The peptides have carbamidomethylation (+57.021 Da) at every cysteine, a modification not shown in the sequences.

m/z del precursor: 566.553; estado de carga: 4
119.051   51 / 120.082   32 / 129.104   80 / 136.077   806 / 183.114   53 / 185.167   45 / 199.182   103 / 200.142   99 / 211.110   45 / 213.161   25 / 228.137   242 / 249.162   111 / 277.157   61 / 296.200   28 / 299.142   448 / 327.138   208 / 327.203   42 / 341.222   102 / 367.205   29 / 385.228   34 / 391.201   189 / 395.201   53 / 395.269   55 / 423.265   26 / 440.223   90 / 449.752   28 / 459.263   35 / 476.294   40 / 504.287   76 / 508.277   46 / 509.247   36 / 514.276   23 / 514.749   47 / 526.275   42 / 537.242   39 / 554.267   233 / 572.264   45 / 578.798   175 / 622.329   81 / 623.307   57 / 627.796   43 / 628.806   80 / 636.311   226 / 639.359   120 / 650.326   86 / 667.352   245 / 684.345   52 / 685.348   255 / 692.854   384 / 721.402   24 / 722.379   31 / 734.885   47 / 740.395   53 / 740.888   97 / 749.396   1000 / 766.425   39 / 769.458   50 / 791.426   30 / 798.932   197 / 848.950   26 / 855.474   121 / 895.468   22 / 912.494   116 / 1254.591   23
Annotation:
  769.458 y5
  385.228 y5^2+
  449.752 y6^2+
  514.276 y7^2+
  578.798 y8^2+
  636.311 y9^2+
  692.854 y10^2+
  749.396 y11^2+
  798.932 y12^2+
  855.474 y13^2+
  912.494 y14^2+
  327.138 b2
  440.223 b3
  554.267 b4
  667.352 b5
  766.425 b6
  129.104 y1-18
  277.157 y2-17
  1254.591 y9-17
  627.796 y9-17^2+
  684.345 y10-17^2+
  740.395 y11-18^2+
  740.888 y11-17^2+
  537.242 b4-17
  650.326 b5-17
  895.468 b14-17^2+
  299.142 a2
  526.275 a4
  639.359 a5
  185.167 int. LV-28
  200.142 int. LN-28
  213.161 int. LV
  228.137 int. LN
  341.222 int. LNL
  391.201 int. YLN
  504.287 int. YLNL
  120.082 immonium F
  136.077 immonium Y
Putative IDs:
  YYLNLVLIDEEERRYFK [0.99]
PTMs: none
Calculated mass: 2262.1685 Da
Matched intensity: 80%
Cleavages seen: 11 of 16
Protein's organism: Homo sapiens
Precursor neutral mass: 2262.183 Da
Residues whose order the peaks leave open: R13-K17

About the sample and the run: The analysed material came from Homo sapiens. Digestion protease: trypsin. Fragmentation by HCD.